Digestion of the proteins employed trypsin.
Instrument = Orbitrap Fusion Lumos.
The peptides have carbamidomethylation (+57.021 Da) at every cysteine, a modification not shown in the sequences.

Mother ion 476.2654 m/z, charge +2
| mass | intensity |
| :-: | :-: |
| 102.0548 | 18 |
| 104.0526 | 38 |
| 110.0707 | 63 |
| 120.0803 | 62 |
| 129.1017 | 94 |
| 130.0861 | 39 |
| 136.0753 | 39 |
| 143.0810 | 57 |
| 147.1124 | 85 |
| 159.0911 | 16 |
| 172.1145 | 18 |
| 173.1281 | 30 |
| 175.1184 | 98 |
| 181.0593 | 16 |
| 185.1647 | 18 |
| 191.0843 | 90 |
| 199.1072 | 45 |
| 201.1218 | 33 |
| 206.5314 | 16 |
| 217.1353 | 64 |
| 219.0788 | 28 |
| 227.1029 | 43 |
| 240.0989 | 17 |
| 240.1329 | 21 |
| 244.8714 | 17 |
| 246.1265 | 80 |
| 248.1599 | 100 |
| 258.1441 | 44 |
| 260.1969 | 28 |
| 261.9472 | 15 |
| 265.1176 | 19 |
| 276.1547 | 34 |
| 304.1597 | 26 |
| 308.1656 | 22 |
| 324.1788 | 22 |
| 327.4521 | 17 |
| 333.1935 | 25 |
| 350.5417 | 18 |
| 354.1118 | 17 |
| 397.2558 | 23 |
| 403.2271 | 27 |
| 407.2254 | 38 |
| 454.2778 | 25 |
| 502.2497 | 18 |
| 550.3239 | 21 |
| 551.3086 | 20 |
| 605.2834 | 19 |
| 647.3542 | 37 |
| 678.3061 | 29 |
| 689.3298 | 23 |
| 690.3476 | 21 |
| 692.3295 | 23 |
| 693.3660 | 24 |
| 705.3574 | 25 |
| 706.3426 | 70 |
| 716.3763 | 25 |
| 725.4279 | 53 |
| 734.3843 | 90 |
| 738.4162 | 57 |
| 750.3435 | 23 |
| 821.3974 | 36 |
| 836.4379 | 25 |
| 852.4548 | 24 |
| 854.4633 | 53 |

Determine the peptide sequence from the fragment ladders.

The precursor is at m/z 476.2654, its charge is 2+, and its neutral mass is 950.516 Da.

y series from the C-terminal end, starting value H2O + H+ (19.018):
y1 147.1124: +128.0946 = K
y2 260.1969: +113.0845 = L/I
y3 397.2558: +137.0589 = H
y4 454.2778: +57.0220 = G
y ion 725.4279: +271.1501 = a stretch of undetermined residues
y ion 854.4633: +129.0354 = E
Remainder from the last y ion to MH+: 97.06 = P

For the b series, read from the N-terminus and start from a proton (1.007):
b2 227.1029: +226.0956 = a gap that could be E + P
b ion 692.3295: +465.2266 = a stretch of undetermined residues
From the final b ion to the whole peptide (MH+ minus water): 241.18 = a gap that could be K + L/I

The steps fix PE(271.1501 Da)GHLK, where a mass stands for residues that they leave open. Read L as L or I.

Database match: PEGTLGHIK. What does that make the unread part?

271.1501: GTL, 271.153 by calculation
Its calculated mass is 950.519 Da, and the precursor gives 950.516.

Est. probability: 99%
Peak assignments: y1 147.1124, y2 260.1969, y3 397.2558, y4 454.2778, y7 725.4279, y8 854.4633, b2 227.1029, b7 692.3295, y1-H2O 129.1017, y1-NH3 130.0861, a2 199.1072, immonium E 102.0548, immonium H 110.0707